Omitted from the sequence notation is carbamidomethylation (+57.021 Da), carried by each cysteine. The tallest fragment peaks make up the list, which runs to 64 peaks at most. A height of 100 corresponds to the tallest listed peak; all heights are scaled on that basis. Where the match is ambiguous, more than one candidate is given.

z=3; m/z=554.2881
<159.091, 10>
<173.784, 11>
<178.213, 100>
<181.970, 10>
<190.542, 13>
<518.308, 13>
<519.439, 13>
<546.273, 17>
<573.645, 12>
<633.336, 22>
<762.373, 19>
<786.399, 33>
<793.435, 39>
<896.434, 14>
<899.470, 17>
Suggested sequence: KGPSTVTDLEDTK(+114.04)R
Est. probability: 90%
Modifications: a diglycine remnant of ubiquitin on K13 | Intensity explained: 35% | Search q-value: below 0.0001 | Protein: AP-2 complex subunit alpha-2 (AP2A2, O94973) | Residues: 619-632 | Protein's organism: Homo sapiens
Interpreted peaks:
b8	786.399
y4	633.336
y5	762.373
y8++	546.273
b9	899.470
y3	518.308

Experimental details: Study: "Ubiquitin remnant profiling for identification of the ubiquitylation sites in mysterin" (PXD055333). Origin (species): Homo sapiens. The sample: strain: HEK293T; material: cells; extract: K-ε-GG ubiquitin remnant peptide enrichment. Digestion enzyme: trypsin. Instrument and fragmentation method: Orbitrap Fusion Lumos, HCD.